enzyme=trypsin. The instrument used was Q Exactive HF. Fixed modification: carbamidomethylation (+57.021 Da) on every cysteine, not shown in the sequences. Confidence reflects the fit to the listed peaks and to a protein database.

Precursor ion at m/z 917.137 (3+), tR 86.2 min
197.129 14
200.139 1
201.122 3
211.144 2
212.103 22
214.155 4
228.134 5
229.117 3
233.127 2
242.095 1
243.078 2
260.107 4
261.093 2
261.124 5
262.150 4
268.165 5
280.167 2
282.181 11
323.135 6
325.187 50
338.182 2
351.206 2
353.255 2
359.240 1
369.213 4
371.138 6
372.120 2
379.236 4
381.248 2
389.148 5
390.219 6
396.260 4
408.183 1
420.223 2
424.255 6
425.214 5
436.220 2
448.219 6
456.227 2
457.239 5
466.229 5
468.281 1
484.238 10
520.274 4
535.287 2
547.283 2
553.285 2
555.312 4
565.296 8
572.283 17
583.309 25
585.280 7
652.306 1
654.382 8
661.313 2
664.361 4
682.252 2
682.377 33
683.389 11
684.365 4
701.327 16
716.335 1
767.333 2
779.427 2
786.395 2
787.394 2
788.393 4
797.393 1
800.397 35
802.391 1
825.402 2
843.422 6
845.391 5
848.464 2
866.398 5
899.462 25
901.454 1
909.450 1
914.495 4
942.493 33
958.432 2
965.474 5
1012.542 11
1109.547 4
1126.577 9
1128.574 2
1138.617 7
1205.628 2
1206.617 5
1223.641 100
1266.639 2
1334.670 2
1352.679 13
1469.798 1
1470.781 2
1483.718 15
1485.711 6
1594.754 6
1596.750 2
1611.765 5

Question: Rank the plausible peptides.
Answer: VPALSDVPYPVQMEPNLVVEFYSR
Estimated probability: 0.99

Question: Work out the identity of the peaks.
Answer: b2 197.129 | int(VQ-CO) 200.139 | int(LS) 201.122 | int(PN) 212.103 | int(VQ) 228.134 | int(VE) 229.117 | int(PY-CO) 233.127 | int(QM) 260.107 | int(PY) 261.124 | y2 262.150 | b3 268.165 | int(PAL) 282.181 | int(PVQ) 325.187 | a4 353.255 | int(PALS) 369.213 | int(QME-H2O) 371.138 | b4 381.248 | int(QME) 389.148 | y3-NH3 408.183 | int(PNLV) 424.255 | y3 425.214 | int(PVQM) 456.227 | b5 468.281 | int(PALSD) 484.238 | a6 555.312 | b6-H2O 565.296 | y4 572.283 | b6 583.309 | a7 654.382 | b7-H2O 664.361 | b7 682.377 | y5 701.327 | b8 779.427 | y13-H2O++ 797.393 | y6 800.397 | y7 899.462 | a9 914.495 | b9 942.493 | y8 1012.542 | y9 1126.577 | b11 1138.617 | y10-H2O 1205.628 | y10-NH3 1206.617 | y10 1223.641 | y11-H2O 1334.670 | y11 1352.679 | y12 1483.718 | y13-NH3 1594.754 | y13 1611.765